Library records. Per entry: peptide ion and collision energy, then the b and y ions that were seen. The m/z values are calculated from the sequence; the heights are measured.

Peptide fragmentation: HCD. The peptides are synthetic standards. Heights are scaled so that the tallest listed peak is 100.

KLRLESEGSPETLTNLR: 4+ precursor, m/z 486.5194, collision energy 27
175.1190 8 y1
252.1505 6 y4++
288.2030 6 y2
308.6925 6 y5++
359.2163 5 y6++
402.2459 22 y3
443.2332 3 b12+++
457.2587 4 b8++
472.2640 5 y8++
500.7747 74 b9++
503.2936 100 y4
514.6105 4 b14+++
549.3011 14 b10++
590.3195 3 b16+++
613.8224 55 b11++
616.3777 27 y5
664.3463 36 b12++
717.4254 26 y6
720.8883 3 b13++
856.4887 3 b7
1000.5422 7 b9

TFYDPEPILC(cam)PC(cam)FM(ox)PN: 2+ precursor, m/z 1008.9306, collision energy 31
133.0608 7 y1
230.1135 100 y2
249.1234 25 b2
377.1489 9 y3
412.1867 7 b3
527.2136 10 b4
753.3090 11 b6
781.3008 34 y6
963.4458 8 b8
1236.5605 12 b10
1264.5522 6 y10

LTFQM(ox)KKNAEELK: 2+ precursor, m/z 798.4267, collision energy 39
147.1128 100 y1
215.1390 68 b2
260.1969 74 y2
389.2395 18 y3
490.2660 13 b4
518.2820 20 y4
553.7974 7 y9++
589.3192 26 y5
703.3621 46 y6
765.3964 12 b6
831.4570 47 y7
959.5520 36 y8
1007.5342 8 b8
1106.5874 7 y9